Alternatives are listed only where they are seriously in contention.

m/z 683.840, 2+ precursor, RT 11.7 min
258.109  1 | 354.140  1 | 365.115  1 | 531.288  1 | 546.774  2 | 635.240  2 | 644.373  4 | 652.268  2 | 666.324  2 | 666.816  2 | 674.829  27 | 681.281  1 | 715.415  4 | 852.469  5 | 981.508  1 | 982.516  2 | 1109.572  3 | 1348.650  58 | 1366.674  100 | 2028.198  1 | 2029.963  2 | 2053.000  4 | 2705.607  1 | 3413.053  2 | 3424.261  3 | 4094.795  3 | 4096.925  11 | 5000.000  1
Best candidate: QEQEHALQVER, almost certain
Elemental formula: C56H91N19O21 | Calculated monoisotopic mass: 1365.6637 Da | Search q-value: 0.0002 | Measured neutral mass: 1365.665 Da | Residues the ladder does not order: Q1-E2, Q8-R11
Peak identities: 258.109 = b2 | 531.288 = y4 | 546.774 = y9-NH3^2 | 635.240 = b5-NH3 | 644.373 = y5 | 652.268 = b5 | 674.829 = parent-H2O^2 | 715.415 = y6 | 852.469 = y7 | 981.508 = y8 | 1109.572 = y9 | 1366.674 = parent

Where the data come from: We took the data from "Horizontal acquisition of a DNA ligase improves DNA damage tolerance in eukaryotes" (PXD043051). Species: Adineta vaga. Sample conditions: material: whole animal soluble protein extract. Proteolytic enzyme: trypsin. Measured on timsTOF Pro.